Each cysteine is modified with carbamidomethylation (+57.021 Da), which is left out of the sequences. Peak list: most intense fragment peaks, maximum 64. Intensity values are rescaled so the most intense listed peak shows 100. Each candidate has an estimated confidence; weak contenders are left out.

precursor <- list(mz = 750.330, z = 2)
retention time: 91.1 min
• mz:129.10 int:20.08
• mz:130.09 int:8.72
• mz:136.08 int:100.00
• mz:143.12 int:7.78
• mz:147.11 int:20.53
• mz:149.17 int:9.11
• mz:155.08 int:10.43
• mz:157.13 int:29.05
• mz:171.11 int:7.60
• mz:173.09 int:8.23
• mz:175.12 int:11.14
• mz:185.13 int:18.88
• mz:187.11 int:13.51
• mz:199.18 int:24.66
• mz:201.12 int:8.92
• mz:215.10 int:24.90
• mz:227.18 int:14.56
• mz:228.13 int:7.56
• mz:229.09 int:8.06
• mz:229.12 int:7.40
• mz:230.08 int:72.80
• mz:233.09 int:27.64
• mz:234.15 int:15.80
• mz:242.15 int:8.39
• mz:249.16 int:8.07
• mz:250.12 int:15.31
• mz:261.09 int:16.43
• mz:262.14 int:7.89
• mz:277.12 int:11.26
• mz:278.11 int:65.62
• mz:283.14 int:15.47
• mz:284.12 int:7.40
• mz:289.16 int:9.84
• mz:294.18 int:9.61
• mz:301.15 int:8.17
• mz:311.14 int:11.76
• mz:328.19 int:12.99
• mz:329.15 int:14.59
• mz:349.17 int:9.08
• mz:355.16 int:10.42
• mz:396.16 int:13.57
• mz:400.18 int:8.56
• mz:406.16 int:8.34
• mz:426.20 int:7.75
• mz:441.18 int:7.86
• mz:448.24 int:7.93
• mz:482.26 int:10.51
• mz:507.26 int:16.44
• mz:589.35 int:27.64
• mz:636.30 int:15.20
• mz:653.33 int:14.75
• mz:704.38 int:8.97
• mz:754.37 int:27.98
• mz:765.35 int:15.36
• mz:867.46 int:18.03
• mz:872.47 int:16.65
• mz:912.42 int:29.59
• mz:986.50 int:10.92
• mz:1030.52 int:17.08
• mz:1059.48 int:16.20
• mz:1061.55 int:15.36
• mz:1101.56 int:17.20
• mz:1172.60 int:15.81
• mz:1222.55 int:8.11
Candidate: YNYFFEECISK - 0.99
PTMs: only the fixed ones
Formula: C70H94N14O21S
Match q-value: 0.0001
Organism: Fusobacterium nucleatum
Observed mass: 1498.645 Da
Residues the ladder does not order: Y1-N2, C8-I9
Ion assignments: {"y1": 147.11, "y2": 234.15, "y4": 507.26, "y5": 636.30, "y6": 765.35, "y7": 912.42, "y8": 1059.48, "y9": 1222.55, "b2": 278.11, "b3": 441.18, "y1-H2O": 129.10, "y1-NH3": 130.09, "b2-NH3": 261.09, "a2": 250.12, "FEE internal": 406.16, "Imm-Y": 136.08}

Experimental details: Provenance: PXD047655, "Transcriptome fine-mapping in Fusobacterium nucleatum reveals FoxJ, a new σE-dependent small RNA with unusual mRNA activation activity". Species sampled: Fusobacterium nucleatum subsp. nucleatum ATCC 23726. Sample details: strain: ATCC 23726; material: cells; genome: NZ_CP028109.1. Protease: trypsin. Setup: Orbitrap Fusion, HCD.